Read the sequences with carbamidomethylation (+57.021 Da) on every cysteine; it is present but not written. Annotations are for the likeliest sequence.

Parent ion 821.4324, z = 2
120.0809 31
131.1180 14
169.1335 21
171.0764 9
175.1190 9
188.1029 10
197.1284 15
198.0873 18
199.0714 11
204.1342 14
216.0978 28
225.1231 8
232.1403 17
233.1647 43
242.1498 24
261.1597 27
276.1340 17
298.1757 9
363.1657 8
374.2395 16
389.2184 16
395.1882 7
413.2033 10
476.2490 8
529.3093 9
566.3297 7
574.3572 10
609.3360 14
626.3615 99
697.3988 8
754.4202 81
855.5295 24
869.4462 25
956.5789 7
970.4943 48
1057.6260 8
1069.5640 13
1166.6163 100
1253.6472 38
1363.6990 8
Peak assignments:
* 120.08 = imm. F
* 169.13 = PV-CO internal
* 175.12 = y1
* 188.10 = QS-CO internal
* 197.13 = PV internal
* 198.09 = QS-H2O internal
* 216.10 = QS internal
* 232.14 = y2
* 233.16 = a2
* 261.16 = b2
* 276.13 = FQ internal
* 298.18 = PVT internal
* 363.17 = FQS internal
* 389.22 = b3
* 413.20 = PVTD internal
* 476.25 = b4
* 529.31 = y5
* 609.34 = y6-NH3
* 626.36 = y6
* 697.40 = y7
* 754.42 = y8
* 869.45 = y9
* 970.49 = y10
* 1069.56 = y11
* 1166.62 = y12
* 1253.65 = y13
* 1363.70 = y14-H2O
Match: LFQSPVTDGAPPTVGR
Conf.: confident, 99%
Alternatives: none in contention
PTMs: none
Theoretical neutral mass: 1640.8522 Da
Mass error: -1.2 ppm
Intensity explained: 82%
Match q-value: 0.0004
Protein: YEATS domain-containing protein 4 (LOC118266954, A0A2H1V376)
Species: Spodoptera frugiperda
Neutral mass: 1640.850 Da

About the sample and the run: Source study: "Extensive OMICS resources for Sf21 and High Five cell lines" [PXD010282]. Species listed for the study: Spodoptera frugiperda and Trichoplusia ni. The sample: strain: Sf21; material: cells; extract: tryptic peptides, high pH reversed-phase prefractionated; method: MaxQuant Andromeda peak list, HCD FTMS. Peptides were generated by digestion with trypsin. Where isotope peaks gave a fragment's charge, it was converted to its singly charged m/z.